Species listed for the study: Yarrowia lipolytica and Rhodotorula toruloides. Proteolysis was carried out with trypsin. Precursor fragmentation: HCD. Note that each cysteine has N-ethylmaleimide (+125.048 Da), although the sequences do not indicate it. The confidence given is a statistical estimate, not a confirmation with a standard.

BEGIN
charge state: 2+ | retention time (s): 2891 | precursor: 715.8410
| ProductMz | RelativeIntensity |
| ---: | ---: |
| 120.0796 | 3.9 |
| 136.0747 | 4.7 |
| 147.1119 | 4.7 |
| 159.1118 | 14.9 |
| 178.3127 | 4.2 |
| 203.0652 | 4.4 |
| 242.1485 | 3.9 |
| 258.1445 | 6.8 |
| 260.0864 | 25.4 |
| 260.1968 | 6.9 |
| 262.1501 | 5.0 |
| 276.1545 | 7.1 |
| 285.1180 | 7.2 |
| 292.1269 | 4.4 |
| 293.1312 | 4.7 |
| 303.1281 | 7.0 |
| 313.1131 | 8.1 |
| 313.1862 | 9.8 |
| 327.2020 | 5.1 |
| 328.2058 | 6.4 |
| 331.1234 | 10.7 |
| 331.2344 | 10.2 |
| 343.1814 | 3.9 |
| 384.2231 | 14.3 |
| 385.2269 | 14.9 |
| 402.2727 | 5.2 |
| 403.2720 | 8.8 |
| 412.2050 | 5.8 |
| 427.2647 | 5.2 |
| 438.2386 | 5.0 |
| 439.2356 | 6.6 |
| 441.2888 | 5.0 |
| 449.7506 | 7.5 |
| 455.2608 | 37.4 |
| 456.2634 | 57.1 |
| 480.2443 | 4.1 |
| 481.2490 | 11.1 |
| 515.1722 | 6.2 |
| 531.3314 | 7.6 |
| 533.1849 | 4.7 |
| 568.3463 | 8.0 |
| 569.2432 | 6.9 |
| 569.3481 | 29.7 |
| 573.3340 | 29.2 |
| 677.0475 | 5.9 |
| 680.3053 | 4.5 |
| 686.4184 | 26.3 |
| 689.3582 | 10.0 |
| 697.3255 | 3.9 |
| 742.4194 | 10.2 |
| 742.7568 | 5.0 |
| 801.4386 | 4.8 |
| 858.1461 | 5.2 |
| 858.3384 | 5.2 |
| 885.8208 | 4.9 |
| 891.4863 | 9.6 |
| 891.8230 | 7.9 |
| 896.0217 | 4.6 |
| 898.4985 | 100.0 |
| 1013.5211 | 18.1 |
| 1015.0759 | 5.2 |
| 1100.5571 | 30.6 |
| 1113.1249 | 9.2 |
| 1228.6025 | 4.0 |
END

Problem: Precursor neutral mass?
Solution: Applying (m/z − 1.00728) × 2 yields 1429.667 Da.

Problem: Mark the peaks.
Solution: 262.1501 y2; 573.3340 y5; 686.4184 y6; 801.4386 y7; 898.4985 y8; 449.7506 y8²⁺; 1013.5211 y9; 1100.5571 y10; 1228.6025 y12; 203.0652 b2; 260.0864 b3; 331.1234 b4; 533.1849 b6; 858.3384 b9; 313.1131 b4-H2O; 515.1722 b6-H2O; 303.1281 a4

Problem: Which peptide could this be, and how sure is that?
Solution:
1. SDGASDPDLPTLSR, probability 99%

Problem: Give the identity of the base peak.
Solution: What appears at m/z 898.4985 is y8, namely the last 8 residues (PDLPTLSR), charge 1+.

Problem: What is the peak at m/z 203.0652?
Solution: Ion: b2. m/z: 203.0652. Corresponds to the first 2 residues (SD), charge 1+.

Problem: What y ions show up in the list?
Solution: y2, y5, y6, y7, y8, y9, y10 and y12.

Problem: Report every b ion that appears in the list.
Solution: b2, b3, b4, b6 and b9.